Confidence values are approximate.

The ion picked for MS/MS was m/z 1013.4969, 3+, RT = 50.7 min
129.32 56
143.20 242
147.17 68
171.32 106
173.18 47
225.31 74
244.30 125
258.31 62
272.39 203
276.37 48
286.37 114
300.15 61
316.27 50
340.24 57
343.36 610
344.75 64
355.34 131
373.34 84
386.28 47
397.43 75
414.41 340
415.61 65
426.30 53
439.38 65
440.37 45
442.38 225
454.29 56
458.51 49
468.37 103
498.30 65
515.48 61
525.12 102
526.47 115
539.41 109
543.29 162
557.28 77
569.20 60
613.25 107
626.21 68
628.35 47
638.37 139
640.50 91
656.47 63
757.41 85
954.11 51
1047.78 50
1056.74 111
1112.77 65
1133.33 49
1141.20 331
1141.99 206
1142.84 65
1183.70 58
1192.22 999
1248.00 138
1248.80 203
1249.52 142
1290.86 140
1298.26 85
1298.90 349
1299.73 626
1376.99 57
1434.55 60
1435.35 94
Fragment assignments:
147.17: y1
276.37: y2
439.38: y3
526.47: y4
1112.77: y21++
1141.20: y22++
1298.90: y25++
1376.99: y27++
1434.55: y28++
171.32: b2
286.37: b3
343.36: b4
442.38: b5
272.39: b6++
656.47: b7
129.32: y1-H2O
414.41: a5
515.48: a6
1248.00: b26-H2O++ or y24++
1299.73: b27++ or a14
Matches:
#1 AVDGVTLTGINQTGDQSGQNKPGSVSSYEK with an M+1 precursor	20%
#2 AVDGVTLTGIN[Deamidated]QTGDQSGQNKPGSVSSYEK	15%
#3 AVDGVTLTGINQTGDQSGQN[Deamidated]KPGSVSSYEK	15%
#4 AVDGVTLTGINQ[Deamidated]TGDQSGQNKPGSVSSYEK	10%
#5 something unlisted	40%

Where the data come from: Organisms in this study: Homo sapiens and Mus musculus. Conditions of this sample: genotype: Abca4-/-Rdh8-/- double knockout; material: retina. Enzyme used for proteolysis: trypsin. Run on Orbitrap Fusion Lumos, fragmented with HCD. MS2 resolution: low (0.5 m/z tolerance).